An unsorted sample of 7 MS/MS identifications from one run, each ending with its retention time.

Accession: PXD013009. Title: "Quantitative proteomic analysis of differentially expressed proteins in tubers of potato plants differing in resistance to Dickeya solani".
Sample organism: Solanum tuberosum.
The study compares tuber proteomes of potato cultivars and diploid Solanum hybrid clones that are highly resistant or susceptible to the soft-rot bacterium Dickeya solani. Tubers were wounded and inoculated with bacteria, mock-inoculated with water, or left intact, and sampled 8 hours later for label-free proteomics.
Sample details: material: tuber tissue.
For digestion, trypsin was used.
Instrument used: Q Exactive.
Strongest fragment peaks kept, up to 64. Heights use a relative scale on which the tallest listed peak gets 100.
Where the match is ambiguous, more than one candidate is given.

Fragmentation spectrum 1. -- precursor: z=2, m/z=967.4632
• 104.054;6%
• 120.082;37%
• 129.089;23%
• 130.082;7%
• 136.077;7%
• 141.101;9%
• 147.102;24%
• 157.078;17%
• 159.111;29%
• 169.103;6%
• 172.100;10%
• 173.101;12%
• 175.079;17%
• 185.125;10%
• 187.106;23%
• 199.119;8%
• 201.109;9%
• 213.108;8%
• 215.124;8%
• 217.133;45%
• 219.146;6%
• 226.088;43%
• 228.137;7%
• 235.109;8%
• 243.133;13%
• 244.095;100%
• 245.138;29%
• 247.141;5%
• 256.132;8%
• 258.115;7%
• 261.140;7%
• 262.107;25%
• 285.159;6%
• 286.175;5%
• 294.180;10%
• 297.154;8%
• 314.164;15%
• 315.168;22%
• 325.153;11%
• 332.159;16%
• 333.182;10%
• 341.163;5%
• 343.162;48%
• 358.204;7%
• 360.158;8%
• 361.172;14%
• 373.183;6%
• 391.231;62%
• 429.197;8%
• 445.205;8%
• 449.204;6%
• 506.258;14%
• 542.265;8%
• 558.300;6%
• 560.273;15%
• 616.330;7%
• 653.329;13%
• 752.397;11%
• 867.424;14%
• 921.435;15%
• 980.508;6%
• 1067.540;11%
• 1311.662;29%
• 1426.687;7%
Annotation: [(120.082, "imm(F)"), (244.095, "b3-H2O+"), (262.107, "b3+"), (294.180, "y2+"), (332.159, "internal-PFS"), (343.162, "b4-H2O+"), (361.172, "b4+"), (391.231, "y3+"), (449.204, "internal-SVFD"), (506.258, "y4+"), (560.273, "internal-PFSID"), (653.329, "y5+"), (752.397, "y6+"), (867.424, "y7+"), (980.508, "y8+"), (1067.540, "y9+"), (1311.662, "y11+"), (1426.687, "y12+")]
Match: SSSVFDPFSIDVFDPFK
Certainty: 99%
Recorded at 157.3 min

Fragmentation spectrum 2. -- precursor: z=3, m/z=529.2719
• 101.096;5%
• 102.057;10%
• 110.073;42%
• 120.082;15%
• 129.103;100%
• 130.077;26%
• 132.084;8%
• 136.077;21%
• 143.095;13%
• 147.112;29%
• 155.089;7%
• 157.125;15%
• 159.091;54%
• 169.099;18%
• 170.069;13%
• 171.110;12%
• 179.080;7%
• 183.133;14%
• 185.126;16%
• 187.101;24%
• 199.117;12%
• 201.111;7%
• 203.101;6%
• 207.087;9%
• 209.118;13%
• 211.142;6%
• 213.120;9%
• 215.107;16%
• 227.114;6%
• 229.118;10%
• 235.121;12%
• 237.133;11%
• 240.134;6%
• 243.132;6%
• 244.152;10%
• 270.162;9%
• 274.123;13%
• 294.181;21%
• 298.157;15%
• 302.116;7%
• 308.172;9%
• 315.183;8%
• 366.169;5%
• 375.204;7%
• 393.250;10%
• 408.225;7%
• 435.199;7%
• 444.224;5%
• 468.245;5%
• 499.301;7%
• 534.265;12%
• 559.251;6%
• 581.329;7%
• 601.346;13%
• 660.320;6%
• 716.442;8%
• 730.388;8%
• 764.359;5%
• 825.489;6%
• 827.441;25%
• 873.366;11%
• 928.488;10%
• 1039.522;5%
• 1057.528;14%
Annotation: [(110.073, "imm(H)"), (120.082, "imm(F)"), (129.103, "y1-H2O+"), (147.112, "y1+"), (159.091, "imm(W)"), (294.181, "y2+"), (308.172, "internal-AHV"), (393.250, "y3+"), (435.199, "internal-PEAH"), (444.224, "internal-WKE"), (534.265, "internal-PEAHV"), (559.251, "internal-DWKE"), (601.346, "y5+"), (730.388, "y6+"), (827.441, "y7+"), (928.488, "y8+"), (1039.522, "y9-H2O+"), (1057.528, "y9+")]
Match: VDWKETPEAHVFK
Certainty: 99%
Recorded at 58.6 min

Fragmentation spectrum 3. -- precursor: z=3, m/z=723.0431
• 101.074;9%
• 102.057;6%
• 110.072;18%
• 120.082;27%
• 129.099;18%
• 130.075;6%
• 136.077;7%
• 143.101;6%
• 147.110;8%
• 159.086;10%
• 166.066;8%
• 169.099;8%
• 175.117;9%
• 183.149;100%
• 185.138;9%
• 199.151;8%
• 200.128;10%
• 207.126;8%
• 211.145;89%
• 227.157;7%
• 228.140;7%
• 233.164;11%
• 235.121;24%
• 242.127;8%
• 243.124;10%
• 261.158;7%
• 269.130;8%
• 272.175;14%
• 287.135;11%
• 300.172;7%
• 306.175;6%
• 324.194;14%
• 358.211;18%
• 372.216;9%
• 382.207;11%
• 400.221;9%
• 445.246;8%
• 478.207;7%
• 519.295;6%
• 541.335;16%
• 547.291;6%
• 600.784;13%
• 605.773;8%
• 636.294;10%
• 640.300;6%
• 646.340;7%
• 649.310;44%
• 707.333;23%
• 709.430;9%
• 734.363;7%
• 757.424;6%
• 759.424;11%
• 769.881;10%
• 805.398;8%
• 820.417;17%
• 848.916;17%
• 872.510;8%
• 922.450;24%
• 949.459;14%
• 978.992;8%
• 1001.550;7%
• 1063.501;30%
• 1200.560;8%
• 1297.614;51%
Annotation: [(110.072, "imm(H)"), (120.082, "imm(F)"), (175.117, "y1+"), (183.149, "a2+"), (211.145, "b2+"), (233.164, "internal-LF-CO"), (235.121, "internal-PH"), (261.158, "internal-LF"), (287.135, "internal-SAAG"), (358.211, "internal-PLF"), (445.246, "internal-PLFS"), (478.207, "internal-PHNE"), (600.784, "y10++"), (636.294, "y5+"), (640.300, "y11-H2O++"), (649.310, "y11++"), (707.333, "y6+"), (734.363, "y13++"), (757.424, "b8+"), (769.881, "y14++"), (805.398, "y15++"), (820.417, "y7+"), (848.916, "y16++"), (922.450, "y17++"), (949.459, "y8+"), (978.992, "y18++"), (1063.501, "y9+"), (1200.560, "y10+"), (1297.614, "y11+")]
Match: IPLFSAAGLPHNEIAAQIC(mmts)R
Certainty: 99%
Recorded at 116.8 min

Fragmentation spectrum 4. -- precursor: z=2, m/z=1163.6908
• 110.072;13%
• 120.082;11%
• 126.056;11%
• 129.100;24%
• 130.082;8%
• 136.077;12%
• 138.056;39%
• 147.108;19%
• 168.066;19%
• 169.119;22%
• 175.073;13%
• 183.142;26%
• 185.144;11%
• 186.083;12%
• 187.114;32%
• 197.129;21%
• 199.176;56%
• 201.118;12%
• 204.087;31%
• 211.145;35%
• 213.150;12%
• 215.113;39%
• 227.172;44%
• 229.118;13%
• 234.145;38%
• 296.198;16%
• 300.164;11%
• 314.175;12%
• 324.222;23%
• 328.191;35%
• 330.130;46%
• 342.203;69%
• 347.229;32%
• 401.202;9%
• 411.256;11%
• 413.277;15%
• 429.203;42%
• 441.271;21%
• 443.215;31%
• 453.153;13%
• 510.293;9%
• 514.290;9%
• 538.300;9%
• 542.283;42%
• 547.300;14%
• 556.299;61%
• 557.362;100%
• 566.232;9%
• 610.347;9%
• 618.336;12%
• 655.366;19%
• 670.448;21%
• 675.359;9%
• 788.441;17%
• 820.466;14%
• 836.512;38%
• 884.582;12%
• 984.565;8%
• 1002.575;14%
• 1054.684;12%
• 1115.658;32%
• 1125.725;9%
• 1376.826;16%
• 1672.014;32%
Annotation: [(110.072, "imm(H)"), (234.145, "y2+"), (296.198, "internal-VPV"), (330.130, "internal-DVD"), (342.203, "b3+"), (347.229, "y3+"), (413.277, "a4+"), (441.271, "b4+"), (443.215, "internal-IDVD"), (547.300, "internal-PVVGGH"), (556.299, "b5+"), (557.362, "y5+"), (655.366, "b6+"), (670.448, "y6+"), (836.512, "y17++"), (884.582, "y8+"), (1054.684, "y10+"), (1125.725, "y11+"), (1376.826, "y14+"), (1672.014, "y17+")]
Match: LIDVDVPVVGGHAGITILPLLSK
Certainty: 99%
Recorded at 131.4 min

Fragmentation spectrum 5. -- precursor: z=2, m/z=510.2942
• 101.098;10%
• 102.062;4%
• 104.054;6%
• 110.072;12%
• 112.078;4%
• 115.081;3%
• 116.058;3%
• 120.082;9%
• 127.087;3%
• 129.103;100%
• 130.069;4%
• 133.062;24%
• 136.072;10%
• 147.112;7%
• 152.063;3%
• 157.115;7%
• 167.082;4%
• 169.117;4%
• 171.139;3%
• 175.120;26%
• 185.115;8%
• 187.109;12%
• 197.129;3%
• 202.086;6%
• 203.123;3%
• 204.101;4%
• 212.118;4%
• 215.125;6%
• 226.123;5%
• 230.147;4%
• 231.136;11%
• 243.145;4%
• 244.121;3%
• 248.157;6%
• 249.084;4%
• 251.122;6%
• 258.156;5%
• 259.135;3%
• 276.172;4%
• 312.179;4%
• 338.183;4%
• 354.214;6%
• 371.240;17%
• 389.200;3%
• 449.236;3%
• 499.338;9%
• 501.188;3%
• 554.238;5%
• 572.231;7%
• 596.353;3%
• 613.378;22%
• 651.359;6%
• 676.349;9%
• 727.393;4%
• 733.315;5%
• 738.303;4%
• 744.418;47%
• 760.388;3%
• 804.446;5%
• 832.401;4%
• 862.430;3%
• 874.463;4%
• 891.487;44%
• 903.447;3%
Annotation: [(104.054, "imm(M)"), (120.082, "imm(F)"), (175.120, "y1+"), (258.156, "b2-H2O+"), (276.172, "b2+"), (354.214, "y3-NH3+"), (371.240, "y3+"), (389.200, "b3-H2O+"), (499.338, "y4+"), (596.353, "y5-NH3+"), (613.378, "y5+"), (727.393, "y6-NH3+"), (744.418, "y6+"), (874.463, "y7-NH3+"), (891.487, "y7+")]
Match: KFMNKPVR
Certainty: 99%
Recorded at 22.1 min

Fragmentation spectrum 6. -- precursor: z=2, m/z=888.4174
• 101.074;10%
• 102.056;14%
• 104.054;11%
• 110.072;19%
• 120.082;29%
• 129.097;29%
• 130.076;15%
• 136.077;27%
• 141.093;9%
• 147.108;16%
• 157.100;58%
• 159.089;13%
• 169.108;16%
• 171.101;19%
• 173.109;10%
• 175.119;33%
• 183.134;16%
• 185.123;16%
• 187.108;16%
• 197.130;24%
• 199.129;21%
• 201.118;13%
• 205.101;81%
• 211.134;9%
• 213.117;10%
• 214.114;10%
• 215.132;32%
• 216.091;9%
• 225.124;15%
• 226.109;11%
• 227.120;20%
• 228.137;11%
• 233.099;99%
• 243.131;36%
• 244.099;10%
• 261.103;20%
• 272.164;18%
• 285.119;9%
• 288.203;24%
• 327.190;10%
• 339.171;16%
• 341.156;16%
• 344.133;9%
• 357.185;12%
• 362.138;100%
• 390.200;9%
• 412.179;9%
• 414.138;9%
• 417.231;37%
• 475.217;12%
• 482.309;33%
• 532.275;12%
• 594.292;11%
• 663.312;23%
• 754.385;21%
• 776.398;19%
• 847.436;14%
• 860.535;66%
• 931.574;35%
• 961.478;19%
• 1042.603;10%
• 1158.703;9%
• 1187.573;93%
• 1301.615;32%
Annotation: [(102.056, "imm(E)"), (104.054, "imm(M)"), (175.119, "y1+"), (205.101, "a2+"), (233.099, "b2+"), (288.203, "y2+"), (362.138, "b3+"), (475.217, "b4+"), (532.275, "y4+"), (594.292, "y10++"), (663.312, "y5+"), (776.398, "y6+"), (847.436, "y7+"), (961.478, "y8+"), (1187.573, "y10+"), (1301.615, "y11+")]
Match: TMEINPENAIMDELR
Certainty: 99%
Another precursor seems to contribute: IEFAGTNIAPPALPPIR [z=2] - b3+ 390.200, y4+ 482.309, y8+ 860.535, y9+ 931.574, y11+ 1158.703
Recorded at 109.9 min

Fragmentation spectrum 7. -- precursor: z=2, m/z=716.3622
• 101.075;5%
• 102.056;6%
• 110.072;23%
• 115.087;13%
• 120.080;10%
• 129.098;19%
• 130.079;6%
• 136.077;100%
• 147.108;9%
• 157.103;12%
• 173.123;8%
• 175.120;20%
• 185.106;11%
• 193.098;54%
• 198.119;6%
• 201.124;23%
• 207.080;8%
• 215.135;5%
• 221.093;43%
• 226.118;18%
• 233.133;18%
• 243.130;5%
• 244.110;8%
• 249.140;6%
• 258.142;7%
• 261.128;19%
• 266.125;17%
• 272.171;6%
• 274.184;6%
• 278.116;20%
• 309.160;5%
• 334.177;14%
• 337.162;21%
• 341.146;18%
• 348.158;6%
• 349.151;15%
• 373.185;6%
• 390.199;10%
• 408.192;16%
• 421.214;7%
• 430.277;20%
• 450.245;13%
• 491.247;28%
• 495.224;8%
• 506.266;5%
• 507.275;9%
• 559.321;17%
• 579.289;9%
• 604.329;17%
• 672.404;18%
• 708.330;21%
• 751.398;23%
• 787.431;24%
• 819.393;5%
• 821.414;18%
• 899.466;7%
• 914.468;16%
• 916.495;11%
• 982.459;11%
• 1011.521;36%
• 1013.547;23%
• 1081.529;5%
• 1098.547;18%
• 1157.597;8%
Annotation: [(102.056, "imm(E)"), (120.080, "imm(F)"), (136.077, "imm(Y)"), (193.098, "a2+"), (221.093, "b2+"), (258.142, "y2-H2O+"), (334.177, "b3+"), (348.158, "internal-SPY"), (390.199, "y3+"), (408.192, "internal-PYF"), (421.214, "b4+"), (491.247, "y4+"), (495.224, "internal-SPYF"), (506.266, "y8++"), (604.329, "y5+"), (751.398, "y6+"), (914.468, "y7+"), (1011.521, "y8+"), (1081.529, "y9-NH3+"), (1098.547, "y9+")]
Match: GYISPYFITNEK
Certainty: 99%
Recorded at 82.7 min